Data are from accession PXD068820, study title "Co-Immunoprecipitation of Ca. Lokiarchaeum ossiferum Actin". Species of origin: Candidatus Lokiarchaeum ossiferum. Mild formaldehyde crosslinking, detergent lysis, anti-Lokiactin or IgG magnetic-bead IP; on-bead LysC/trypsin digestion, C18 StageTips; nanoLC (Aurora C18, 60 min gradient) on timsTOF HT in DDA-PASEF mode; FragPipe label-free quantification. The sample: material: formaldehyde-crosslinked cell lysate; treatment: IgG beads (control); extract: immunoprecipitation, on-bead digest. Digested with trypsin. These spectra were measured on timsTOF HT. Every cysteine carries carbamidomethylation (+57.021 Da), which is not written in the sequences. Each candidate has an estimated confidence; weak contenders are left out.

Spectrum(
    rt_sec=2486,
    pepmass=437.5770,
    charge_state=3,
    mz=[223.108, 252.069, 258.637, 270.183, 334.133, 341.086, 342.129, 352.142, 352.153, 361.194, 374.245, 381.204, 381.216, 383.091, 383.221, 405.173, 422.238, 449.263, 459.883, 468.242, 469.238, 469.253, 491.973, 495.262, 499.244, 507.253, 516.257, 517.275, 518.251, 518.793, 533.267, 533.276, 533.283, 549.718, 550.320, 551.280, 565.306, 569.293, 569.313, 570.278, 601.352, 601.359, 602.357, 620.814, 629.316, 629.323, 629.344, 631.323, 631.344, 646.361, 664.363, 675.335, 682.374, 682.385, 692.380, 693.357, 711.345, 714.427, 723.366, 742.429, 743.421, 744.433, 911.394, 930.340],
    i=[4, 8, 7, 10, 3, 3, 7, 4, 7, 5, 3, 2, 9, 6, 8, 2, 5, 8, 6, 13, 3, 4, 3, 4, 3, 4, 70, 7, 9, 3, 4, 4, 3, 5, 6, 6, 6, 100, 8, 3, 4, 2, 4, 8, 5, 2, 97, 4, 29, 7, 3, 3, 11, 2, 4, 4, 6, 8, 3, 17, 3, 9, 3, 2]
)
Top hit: IRMDIITSYAK
Certainty: high, 99%
Explained intensity: 58%; Backbone bonds with an ion: 5 of 10; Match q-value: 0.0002; Protein: HTH asnC-type domain-containing protein (NEF87_001995, A0ABY6HQL6); Residues: 135-145
Assigned peaks: 258.637 [b4(2+)], 352.153 [TSY internal], 381.216 [y3], 383.221 [b3-18], 422.238 [b7(2+)], 468.242 [y4], 516.257 [b4], 551.280 [y5-18], 569.293 [y5], 601.352 [a5], 629.344 [b5], 664.363 [y6-18], 682.374 [y6], 742.429 [b6]